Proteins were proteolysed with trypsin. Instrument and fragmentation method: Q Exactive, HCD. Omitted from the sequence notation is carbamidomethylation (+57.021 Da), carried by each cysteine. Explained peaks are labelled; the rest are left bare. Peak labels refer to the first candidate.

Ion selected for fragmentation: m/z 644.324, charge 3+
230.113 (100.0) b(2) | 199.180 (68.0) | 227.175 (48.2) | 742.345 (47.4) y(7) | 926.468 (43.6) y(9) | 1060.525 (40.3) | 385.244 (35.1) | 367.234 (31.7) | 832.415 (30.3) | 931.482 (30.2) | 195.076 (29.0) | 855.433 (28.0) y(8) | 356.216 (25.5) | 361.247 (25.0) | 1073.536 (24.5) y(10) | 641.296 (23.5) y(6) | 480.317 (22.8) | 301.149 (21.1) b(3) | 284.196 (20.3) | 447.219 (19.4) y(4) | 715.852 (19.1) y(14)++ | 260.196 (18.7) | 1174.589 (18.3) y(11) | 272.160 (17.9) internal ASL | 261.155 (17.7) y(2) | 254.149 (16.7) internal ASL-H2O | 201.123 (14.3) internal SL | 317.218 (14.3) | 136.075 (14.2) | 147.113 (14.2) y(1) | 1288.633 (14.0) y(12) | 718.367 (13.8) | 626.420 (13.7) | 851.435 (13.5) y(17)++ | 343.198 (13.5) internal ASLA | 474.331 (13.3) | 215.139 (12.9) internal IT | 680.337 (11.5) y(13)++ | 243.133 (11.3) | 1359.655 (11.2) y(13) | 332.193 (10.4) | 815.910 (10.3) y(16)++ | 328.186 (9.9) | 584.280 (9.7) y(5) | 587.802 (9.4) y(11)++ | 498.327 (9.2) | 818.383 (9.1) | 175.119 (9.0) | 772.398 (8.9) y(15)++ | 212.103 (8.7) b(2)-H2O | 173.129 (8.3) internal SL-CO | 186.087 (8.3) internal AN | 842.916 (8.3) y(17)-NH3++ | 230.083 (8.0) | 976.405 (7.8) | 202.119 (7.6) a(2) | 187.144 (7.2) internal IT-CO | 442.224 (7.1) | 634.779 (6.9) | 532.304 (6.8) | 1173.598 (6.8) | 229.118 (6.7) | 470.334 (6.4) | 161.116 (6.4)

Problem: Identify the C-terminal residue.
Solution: Lysine [K].

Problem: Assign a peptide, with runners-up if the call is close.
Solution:
1. TQASLAANTFAITGHGENK (confidence 99%)

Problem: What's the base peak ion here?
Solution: m/z 230.113 is assigned as b(2), that is, the first 2 residues (TQ), charge 1+.

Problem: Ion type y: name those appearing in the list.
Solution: y1, y2, y4, y5, y6, y7, y8, y9, y10, y11, y12, y13, y14, y15, y16 and y17.

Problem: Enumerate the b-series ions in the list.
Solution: b2 and b3.

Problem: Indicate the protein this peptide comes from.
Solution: Transcription factor BTF3 (PSYICH_LOCUS15410, A0A9P0GMB0), residues 74 to 92.